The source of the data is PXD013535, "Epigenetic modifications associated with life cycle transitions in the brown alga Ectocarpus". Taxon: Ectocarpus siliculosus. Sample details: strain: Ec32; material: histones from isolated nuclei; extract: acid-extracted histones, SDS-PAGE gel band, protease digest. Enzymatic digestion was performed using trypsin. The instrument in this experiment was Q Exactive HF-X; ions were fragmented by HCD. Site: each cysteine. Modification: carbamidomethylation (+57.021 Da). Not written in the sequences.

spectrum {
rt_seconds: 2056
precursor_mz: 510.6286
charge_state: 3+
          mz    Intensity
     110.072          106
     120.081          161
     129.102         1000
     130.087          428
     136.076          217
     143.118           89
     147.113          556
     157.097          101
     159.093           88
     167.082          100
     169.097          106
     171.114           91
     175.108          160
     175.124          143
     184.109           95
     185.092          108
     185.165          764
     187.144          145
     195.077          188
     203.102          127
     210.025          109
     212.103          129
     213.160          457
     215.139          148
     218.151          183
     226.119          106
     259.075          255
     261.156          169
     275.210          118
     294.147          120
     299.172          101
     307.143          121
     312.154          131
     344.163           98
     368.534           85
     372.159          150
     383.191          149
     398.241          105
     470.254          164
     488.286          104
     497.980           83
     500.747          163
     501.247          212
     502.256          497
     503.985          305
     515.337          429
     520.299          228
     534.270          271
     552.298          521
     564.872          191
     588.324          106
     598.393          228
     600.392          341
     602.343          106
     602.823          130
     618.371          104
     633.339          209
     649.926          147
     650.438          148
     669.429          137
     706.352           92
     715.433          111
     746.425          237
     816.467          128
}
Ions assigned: y1+ +K (147.11); y2+ +A (218.15); y8+ (706.35); y12++ (552.30); y13++ +T (602.82); b2+ +LV (213.16); y1-H2O+ (129.10); y1-NH3+ (130.09); y12-CH4SO++ (520.30); a2+ (185.17); int. GAVA (299.17); int. PATK (398.24)
Candidate: LVLTPATKGM[Oxidation]GGAVAK (90%)
Modifications: oxidation on M10 | Elemental formula: C67H120N18O20S | Mass error: -0.5 ppm | Share of listed intensity explained: 35% | Bonds covered: 6 of 15 | Protein match: Cysteine synthase (CYS, D7G5F6) | Precursor neutral mass: 1528.864 Da | Stretches of unproven order: L1-V2, P5-K8, G9-V14